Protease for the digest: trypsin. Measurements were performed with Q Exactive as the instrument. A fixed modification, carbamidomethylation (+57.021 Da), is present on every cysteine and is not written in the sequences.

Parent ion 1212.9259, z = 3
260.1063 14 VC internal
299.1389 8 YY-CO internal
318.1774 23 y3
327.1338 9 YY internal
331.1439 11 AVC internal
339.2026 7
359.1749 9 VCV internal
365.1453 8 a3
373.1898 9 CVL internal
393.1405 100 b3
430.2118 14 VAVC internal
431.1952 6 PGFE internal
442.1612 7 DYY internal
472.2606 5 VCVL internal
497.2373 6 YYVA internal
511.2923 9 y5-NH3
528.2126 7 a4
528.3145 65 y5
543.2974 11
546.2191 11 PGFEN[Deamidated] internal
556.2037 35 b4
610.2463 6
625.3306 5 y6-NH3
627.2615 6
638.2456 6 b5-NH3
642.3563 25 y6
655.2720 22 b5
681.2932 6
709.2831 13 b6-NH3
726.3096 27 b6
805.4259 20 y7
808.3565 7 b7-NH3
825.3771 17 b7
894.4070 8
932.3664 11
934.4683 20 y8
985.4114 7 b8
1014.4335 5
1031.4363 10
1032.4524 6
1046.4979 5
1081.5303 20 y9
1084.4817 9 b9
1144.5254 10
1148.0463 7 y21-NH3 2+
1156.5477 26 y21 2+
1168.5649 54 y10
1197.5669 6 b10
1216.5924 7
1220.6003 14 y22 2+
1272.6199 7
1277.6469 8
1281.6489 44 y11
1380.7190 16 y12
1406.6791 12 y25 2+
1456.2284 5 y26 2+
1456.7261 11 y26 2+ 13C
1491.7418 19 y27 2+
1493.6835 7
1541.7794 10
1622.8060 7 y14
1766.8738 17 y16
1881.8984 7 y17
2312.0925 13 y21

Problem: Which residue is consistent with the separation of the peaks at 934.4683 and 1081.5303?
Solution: They sit 147.0620 apart, and that matches phenylalanine (F) (residue mass 147.0684).

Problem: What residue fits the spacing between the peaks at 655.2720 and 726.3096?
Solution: The gap is 71.0376, which matches alanine (A), residue mass 71.0371.

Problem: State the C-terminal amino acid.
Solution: Lysine, i.e. K.

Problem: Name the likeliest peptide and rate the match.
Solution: NDYYVAVCVLKPGFEN[Deamidated]GSNQVLSFEYNPIGNK, good

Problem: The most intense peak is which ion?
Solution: The peak at m/z 393.1405 comes from b3, that is, the first 3 residues (NDY), charge 1+.

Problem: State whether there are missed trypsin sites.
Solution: Zero.

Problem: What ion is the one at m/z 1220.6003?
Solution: m/z 1220.6003 = y22 2+; the last 22 residues (KPGFENGSNQVLSFEYNPIGNK), charge 2+.

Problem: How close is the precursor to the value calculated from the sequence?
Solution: theoretical_mz=1212.9154; error=+8.7 ppm.